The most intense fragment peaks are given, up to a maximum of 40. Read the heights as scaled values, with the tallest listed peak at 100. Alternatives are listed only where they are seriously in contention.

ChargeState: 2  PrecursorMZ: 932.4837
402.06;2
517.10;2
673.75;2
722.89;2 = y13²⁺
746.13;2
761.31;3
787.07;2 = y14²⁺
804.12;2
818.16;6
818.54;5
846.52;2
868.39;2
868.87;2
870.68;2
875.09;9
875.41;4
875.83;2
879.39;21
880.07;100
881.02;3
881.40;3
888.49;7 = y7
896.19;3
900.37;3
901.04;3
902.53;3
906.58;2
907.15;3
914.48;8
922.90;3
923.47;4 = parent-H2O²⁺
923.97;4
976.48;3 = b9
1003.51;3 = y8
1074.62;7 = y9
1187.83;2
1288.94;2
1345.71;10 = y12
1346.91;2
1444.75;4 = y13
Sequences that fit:
* KYQVGTIADEEQAKQR | 99%
Precursor error: +2.3 ppm
Share of listed intensity explained: 16%
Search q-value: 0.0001
Precursor neutral mass: 1862.953 Da
Residues whose order the peaks leave open: K1-Y2, G5-I7, E10-R16

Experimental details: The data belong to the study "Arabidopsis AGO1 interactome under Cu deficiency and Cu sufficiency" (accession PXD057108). Sample organism: Arabidopsis thaliana. The study searches for proteins interacting with ARGONAUTE 1 (AGO1) in Arabidopsis seedlings grown under copper deficiency or copper sufficiency. Twin-Strep-tagged AGO1 complexes from independent transgenic lines were affinity purified and identified by tandem MS, with a TST-GFP line as a control for nonspecific binding. Seedlings grown 12 days on Cu-sufficient or Cu-deficient plates; TST-AGO1 complexes purified on Strep-Tactin XT; short SDS-PAGE, in-gel trypsin digestion, C18 desalting; nanoLC C18 60 min gradient, Orbitrap Fusion positive DDA Top50 with CID ion-trap MS/MS. The sample: strain: Col-0; material: seedlings; time: 12 days growth; extract: Strep-Tactin affinity purification of TST-AGO1 complexes. The digest was prepared with trypsin. The instrument in this experiment was Orbitrap Fusion; ions were fragmented by CID. Expect fragment mass errors of up to 0.5 m/z.